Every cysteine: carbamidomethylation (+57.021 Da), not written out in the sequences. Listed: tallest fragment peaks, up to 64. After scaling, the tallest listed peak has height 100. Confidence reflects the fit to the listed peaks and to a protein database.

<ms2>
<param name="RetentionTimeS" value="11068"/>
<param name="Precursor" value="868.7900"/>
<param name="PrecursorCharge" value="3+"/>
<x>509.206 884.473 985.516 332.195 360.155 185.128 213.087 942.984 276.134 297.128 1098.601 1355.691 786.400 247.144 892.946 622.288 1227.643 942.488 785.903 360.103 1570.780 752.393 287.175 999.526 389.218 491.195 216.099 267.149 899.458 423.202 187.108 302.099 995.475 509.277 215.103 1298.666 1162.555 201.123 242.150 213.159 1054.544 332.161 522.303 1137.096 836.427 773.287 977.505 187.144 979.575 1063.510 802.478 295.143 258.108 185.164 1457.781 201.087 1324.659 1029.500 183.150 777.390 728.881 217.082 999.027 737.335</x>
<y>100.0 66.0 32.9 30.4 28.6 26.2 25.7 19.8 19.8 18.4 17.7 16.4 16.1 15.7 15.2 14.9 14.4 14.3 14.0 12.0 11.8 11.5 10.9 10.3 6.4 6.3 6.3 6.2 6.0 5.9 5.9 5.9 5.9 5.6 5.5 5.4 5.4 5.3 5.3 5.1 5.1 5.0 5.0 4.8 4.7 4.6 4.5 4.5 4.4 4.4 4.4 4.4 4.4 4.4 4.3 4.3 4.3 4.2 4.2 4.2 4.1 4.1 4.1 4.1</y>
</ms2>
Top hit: ALFFQLVDVNTGAELTPHQTFVR selected as M+1, 0.75; alternatively ALFFQ[Deamidated]LVDVNTGAELTPHQTFVR, 0.15
Either deamidation, or the instrument picked a heavier isotope.
Source protein: Dolichyl-diphosphooligosaccharide--protein glycosyltransferase subunit 2 (RPN2, P04844)
Precursor neutral mass: 2603.348 Da (M+1 peak)
Peaks accounted for (top candidate):
  884.47 y7
  985.52 y8
  332.20 b3
  185.13 b2
  942.98 y17^2 M+1
  1098.60 y9
  1355.69 y12
  786.40 y14^2 M+1
  892.95 y16^2
  1227.64 y10
  942.49 y17^2
  785.90 y14^2
  1570.78 y14
  999.53 y18^2 M+1
  389.22 int(FQL)
  423.20 int(FFQ)
  1298.67 y11
  1054.54 y19-NH3^2
  522.30 y4
  977.51 b18^2
  258.11 int(GAE)
  777.39 y14-NH3^2
  728.88 y13^2
  999.03 y18^2

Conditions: Species: Homo sapiens. Cells lysed in SDS buffer, briefly run on NuPAGE gel, in-gel trypsin digestion; nanoACQUITY UPLC BEH C18 245 min gradient, Q Exactive Plus or HF, top-20 DDA; MaxQuant LFQ. Sample conditions: material: cultured cells; medium: RPMI 1640 with 10% fetal calf serum. For these spectra the fragmentation method was HCD.